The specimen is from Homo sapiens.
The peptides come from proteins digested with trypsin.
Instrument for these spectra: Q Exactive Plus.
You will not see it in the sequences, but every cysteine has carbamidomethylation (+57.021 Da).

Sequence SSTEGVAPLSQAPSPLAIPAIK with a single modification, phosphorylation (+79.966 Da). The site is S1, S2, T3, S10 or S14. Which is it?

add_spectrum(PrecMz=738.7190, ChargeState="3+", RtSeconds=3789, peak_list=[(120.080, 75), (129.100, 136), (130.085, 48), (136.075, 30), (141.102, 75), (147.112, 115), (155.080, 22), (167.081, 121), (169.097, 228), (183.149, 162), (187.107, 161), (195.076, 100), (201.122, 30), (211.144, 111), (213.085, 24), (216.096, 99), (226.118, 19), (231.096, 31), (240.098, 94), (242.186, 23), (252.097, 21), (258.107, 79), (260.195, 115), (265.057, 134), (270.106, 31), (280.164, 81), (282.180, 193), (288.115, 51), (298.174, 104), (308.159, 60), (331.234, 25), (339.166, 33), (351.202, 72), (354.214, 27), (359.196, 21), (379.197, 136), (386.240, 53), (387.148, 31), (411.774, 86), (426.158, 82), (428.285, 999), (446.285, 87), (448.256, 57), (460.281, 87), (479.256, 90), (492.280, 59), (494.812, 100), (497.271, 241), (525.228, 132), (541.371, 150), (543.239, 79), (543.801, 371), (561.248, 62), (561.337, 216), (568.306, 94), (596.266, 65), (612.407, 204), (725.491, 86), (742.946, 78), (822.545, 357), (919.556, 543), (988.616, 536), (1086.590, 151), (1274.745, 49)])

The modification is assigned to S14: SSTEGVAPLSQAPS[Phospho]PLAIPAIK. Looking at y10++ at 543.801 and y10 at 1086.590, the match is with S14, not with S10. S14 accounts for y10++ at 543.801, b6 at 561.248 and y10 at 1086.590, which T3 cannot do. Ion(s) y10++ at 543.801, b6 at 561.248 and y10 at 1086.590: match for S14, no match for S2.

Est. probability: 0.99
Assigned peaks:
- y4, 428.285
- y10-H3PO4, 988.616
- y10++, 543.801
- y8, 822.545
- internal PLSQA, 497.271
- internal AP, 169.097
- y6, 612.407
- internal APL, 282.180
- internal PL-CO, 183.149
- y10, 1086.590
- y5, 541.371
- y1-H2O, 129.100
- internal PS[Phospho], 265.057
- y2, 260.195
- y1, 147.112
- internal PL, 211.144
- internal PLS, 298.174
- y10-H3PO4++, 494.812
- internal SQ, 216.096
- y9-H3PO4++, 446.285
- y7, 725.491
- y8++, 411.774
- internal PLS-H2O, 280.164
- b3-H2O, 258.107
- b6-H2O, 543.239
- y15-H3PO4++, 742.946
- internal AP-CO, 141.102
- b6, 561.248
- y13-H3PO4, 1274.745
- y1-NH3, 130.085
- internal TE, 231.096
- b4-H2O, 387.148
- internal LS, 201.122
- y3, 331.234
- internal TE-H2O, 213.085
- y2-H2O, 242.186